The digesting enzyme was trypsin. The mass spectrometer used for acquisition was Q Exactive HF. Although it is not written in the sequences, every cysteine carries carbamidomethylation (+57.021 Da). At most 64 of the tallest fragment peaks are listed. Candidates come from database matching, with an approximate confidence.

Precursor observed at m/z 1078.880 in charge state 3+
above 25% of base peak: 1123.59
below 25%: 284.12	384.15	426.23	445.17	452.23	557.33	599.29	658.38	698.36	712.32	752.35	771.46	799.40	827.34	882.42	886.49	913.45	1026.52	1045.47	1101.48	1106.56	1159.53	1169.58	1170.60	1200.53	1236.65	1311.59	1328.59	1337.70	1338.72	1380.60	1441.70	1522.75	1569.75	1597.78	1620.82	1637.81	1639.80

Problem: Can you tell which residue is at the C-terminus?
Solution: R (arginine).

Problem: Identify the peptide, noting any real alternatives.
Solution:
- KDVTLTLDPADTNNVDGQTIPLNTVFNYR [confident, 99%]

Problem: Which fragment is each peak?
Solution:
284.12 → internal DPA
426.23 → b4-H2O
452.23 → y3
557.33 → b5
599.29 → y4
658.38 → b6
698.36 → y5
771.46 → b7
799.40 → y6
886.49 → b8
913.45 → y7
1026.52 → y8
1106.56 → y9-NH3
1123.59 → y9
1169.58 → b11
1236.65 → y10
1337.70 → y11
1597.78 → b15
1620.82 → y14-NH3
1637.81 → y14